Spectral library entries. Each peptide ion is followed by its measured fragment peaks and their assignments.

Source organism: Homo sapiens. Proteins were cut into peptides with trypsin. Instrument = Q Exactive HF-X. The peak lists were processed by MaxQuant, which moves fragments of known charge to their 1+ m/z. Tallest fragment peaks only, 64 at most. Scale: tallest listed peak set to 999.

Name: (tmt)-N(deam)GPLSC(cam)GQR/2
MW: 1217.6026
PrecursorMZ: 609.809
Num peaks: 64
101.071 27 imm. Q
110.071 27
112.087 34 imm. R-17
133.043 25 imm. C(cam)
155.081 15
158.092 31 y1-17
173.150 27
175.119 159 y1
176.159 17
186.087 18
186.153 25
188.160 24
230.170 329 intact tag
247.196 16
248.070 14
248.181 28
272.172 23
273.212 42
326.146 33
330.234 27
345.197 110 b1
358.228 60
359.212 21
360.199 15 y3
376.276 103
402.219 42 b2
472.273 27
473.255 29
473.328 14
489.360 49
504.335 18
545.324 37
578.286 19
584.361 31 a4
586.340 15
600.330 17
600.804 42 precursor-18(2+)
600.863 15
612.356 68 b4
619.404 21
644.394 29
671.391 16 a5
681.377 14 b5-18
699.388 47 b5
715.402 18
729.372 20
730.377 35
817.397 20 y7
842.453 14
843.461 27
859.416 21 b6
861.513 34
874.420 252 y8
916.441 32 b7
989.446 20
989.564 30
1045.581 77
1046.473 15
1062.486 208
1063.608 479
1201.705 85
1217.724 999
1218.609 719 precursor
1672.725 17
P(correct): 0.99

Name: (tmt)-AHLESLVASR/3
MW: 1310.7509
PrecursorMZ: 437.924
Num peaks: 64
102.055 199 imm. E
110.071 999 imm. H
112.087 91 imm. R-17
116.071 94
120.081 115
136.076 181
157.133 85
158.092 190 y1-17
158.096 98
159.092 285
167.093 100
170.060 110
171.113 65 int VA
173.128 160 int SL-28
175.119 696 y1
195.088 93
201.123 168 int SL
205.639 637
210.025 74
213.102 75
213.587 90
213.595 122
215.139 82 int LE-28
219.637 500 b2(2+)
230.129 112
230.170 914 intact tag
234.168 98
239.114 156
243.134 83 int LE
245.124 175 y2-17
248.167 64
248.181 859
262.151 97 y2
273.212 193 a1
298.118 64
300.191 67 int SLV
301.207 839 b1
312.155 95 int LES-18
315.145 86
316.161 190 y3-17
330.165 70 int LES
333.188 445 y3
376.275 403
410.271 451 a2
432.256 571 y4
447.312 345
503.266 142
523.354 160 a3
545.341 194 y5
551.350 333 b3
574.303 77
596.371 116
617.419 280
632.372 668 y6
636.355 198
680.393 352 b4
688.456 136
743.404 151 y7-18
749.414 375 b5-18
761.415 319 y7
767.425 320 b5
773.414 162
1126.673 93
1594.045 192
P(correct): 0.99

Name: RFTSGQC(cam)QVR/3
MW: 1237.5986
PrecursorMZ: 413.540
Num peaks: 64
101.071 124 imm. Q
110.072 99
112.087 93 imm. R-17
113.071 34
115.087 53
116.017 44
116.071 44
133.044 97 imm. C(cam)
153.066 31
157.109 70 y1-18
158.093 108 y1-17
165.103 34
175.120 535 y1
181.061 38
186.088 72
194.111 33 b3-18(2+)
200.151 30
214.201 38
214.210 179
225.099 32
228.622 85
230.128 39
230.171 175
244.076 34
255.146 40
259.156 97
272.071 51
272.173 41
274.188 161 y2
276.183 56 a2
281.643 32 y4(2+)
287.152 36 b2-17
289.098 106
304.178 117 b2
361.199 42
367.210 36
377.231 61 a3
385.221 185 y3-17
387.215 115 b3-18
400.130 44
402.247 212 y3
405.227 107 b3
408.782 41
409.283 57
422.276 33
464.262 88 a4
474.248 169 b4-18
492.259 185 b4
521.285 110 a5
541.311 74
545.251 50 y4-17
549.280 331 b5
562.279 408 y4
566.306 276
649.344 61 a6
673.311 72 y5-17
677.338 93 b6
844.552 92
928.593 58
1014.612 231
1017.619 466
1088.690 52
1173.743 999
1238.739 205
P(correct): 0.99